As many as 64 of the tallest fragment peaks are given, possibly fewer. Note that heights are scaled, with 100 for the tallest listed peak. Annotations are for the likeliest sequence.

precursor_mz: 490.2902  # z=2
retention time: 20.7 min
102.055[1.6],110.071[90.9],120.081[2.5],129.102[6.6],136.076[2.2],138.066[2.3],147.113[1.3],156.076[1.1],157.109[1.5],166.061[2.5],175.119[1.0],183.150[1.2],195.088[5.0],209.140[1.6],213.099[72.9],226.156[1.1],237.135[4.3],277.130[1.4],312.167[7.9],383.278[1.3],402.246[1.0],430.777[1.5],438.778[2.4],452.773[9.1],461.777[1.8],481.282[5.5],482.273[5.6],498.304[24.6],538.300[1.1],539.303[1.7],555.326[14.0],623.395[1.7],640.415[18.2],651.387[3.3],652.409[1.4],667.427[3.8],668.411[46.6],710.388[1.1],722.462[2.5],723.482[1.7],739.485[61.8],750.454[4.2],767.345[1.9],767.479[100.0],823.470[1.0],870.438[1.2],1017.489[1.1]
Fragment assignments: 213.10 = y(2); 312.17 = y(3); 482.27 = y(5); 710.39 = y(7); 823.47 = y(8); 383.28 = b(3); 498.30 = b(4); 555.33 = b(5); 668.41 = b(6); 767.48 = b(7); 452.77 = b(8)^2; 195.09 = y(2)-H2O; 538.30 = b(5)-NH3; 651.39 = b(6)-NH3; 750.45 = b(7)-NH3; 640.42 = a(6); 739.49 = a(7); 481.28 = parent-H2O^2; 209.14 = int VH-CO; 237.14 = int VH; 110.07 = H immonium
Suggested sequence: RILDGIVHG
ID confidence: 99%
Modified residues: none | Calculated mass: 978.5611 Da | Error: +4.9 ppm | Intensity explained: 91% | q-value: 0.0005 | Protein: Phosphoribosylformylglycinamidine synthase subunit PurL (purL, Q6M0T9) | Organism: Methanococcus maripaludis | Observed mass: 978.566 Da | Order not fixed by the main ion series: none

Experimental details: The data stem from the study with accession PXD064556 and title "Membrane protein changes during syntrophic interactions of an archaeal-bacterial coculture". Organisms in this study: Nitratidesulfovibrio vulgaris str. Hildenborough and Methanococcus maripaludis S2. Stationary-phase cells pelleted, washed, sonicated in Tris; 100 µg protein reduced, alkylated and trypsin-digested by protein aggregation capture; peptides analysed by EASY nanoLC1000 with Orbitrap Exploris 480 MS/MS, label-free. Recorded for this sample: treatment: monoculture; material: whole cells; medium: CCMA medium, anaerobic, 37 °C; time: stationary phase. Peptides were generated by digestion with trypsin. The instrument in this experiment was Orbitrap Exploris 480; ions were fragmented by HCD.